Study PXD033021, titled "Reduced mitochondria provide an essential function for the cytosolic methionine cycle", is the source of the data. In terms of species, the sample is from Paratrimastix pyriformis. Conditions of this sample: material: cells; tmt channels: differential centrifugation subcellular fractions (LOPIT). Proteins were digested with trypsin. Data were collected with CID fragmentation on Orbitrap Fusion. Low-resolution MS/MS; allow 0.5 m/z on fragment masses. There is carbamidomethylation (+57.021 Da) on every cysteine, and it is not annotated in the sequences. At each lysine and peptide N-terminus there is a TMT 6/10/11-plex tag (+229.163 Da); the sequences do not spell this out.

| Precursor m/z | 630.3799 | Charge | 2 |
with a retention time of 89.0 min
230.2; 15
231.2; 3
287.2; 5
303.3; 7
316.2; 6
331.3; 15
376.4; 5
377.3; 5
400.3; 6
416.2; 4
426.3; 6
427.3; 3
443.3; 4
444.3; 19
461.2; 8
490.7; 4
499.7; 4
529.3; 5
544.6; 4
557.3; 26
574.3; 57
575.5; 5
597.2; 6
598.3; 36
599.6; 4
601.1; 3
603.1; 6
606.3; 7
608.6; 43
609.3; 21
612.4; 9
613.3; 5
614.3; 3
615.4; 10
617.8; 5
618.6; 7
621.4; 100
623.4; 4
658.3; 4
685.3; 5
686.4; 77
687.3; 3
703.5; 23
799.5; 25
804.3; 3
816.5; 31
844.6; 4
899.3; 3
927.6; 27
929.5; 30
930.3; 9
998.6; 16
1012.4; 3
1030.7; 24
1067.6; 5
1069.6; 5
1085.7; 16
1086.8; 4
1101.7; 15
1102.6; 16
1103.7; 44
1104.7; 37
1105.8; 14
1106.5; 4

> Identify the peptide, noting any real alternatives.
TLLEIQASR, probability 99%

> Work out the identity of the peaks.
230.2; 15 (unknown)
231.2; 3 (unknown)
287.2; 5 (unknown)
303.3; 7 (a1)
316.2; 6 (y3-NH3)
331.3; 15 (b1)
376.4; 5 (unknown)
377.3; 5 (unknown)
400.3; 6 (unknown)
416.2; 4 (a2)
426.3; 6 (b2-H2O)
427.3; 3 (unknown)
443.3; 4 (y4-H2O)
444.3; 19 (b2)
461.2; 8 (y4)
490.7; 4 (unknown)
499.7; 4 (unknown)
529.3; 5 (unknown)
544.6; 4 (unknown)
557.3; 26 (b3 or y5-NH3)
574.3; 57 (y5)
575.5; 5 (y5 M+1)
597.2; 6 (unknown)
598.3; 36 (unknown)
599.6; 4 (unknown)
601.1; 3 (unknown)
603.1; 6 (unknown)
606.3; 7 (unknown)
608.6; 43 (unknown)
609.3; 21 (unknown)
612.4; 9 (unknown)
613.3; 5 (unknown)
614.3; 3 (unknown)
615.4; 10 (unknown)
617.8; 5 (unknown)
618.6; 7 (unknown)
621.4; 100 (prec-H2O++)
623.4; 4 (unknown)
658.3; 4 (unknown)
685.3; 5 (unknown)
686.4; 77 (b4)
687.3; 3 (b4 M+1)
703.5; 23 (y6)
799.5; 25 (b5)
804.3; 3 (unknown)
816.5; 31 (y7)
844.6; 4 (unknown)
899.3; 3 (unknown)
927.6; 27 (b6)
929.5; 30 (y8)
930.3; 9 (unknown)
998.6; 16 (b7)
1012.4; 3 (unknown)
1030.7; 24 (unknown)
1067.6; 5 (b8-H2O)
1069.6; 5 (unknown)
1085.7; 16 (b8)
1086.8; 4 (b8 M+1)
1101.7; 15 (unknown)
1102.6; 16 (unknown)
1103.7; 44 (unknown)
1104.7; 37 (unknown)
1105.8; 14 (unknown)
1106.5; 4 (unknown)

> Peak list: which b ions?
b1, b2, b4, b5, b6, b7 and b8.

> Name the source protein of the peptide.
Tetratricopeptide repeat domain 4 (PAPYR_5568, A0ABQ8UM97), residues 435 to 443.

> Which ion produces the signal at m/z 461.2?
Ion: y4. m/z: 461.2. Corresponds to the last 4 residues (QASR), charge 1+.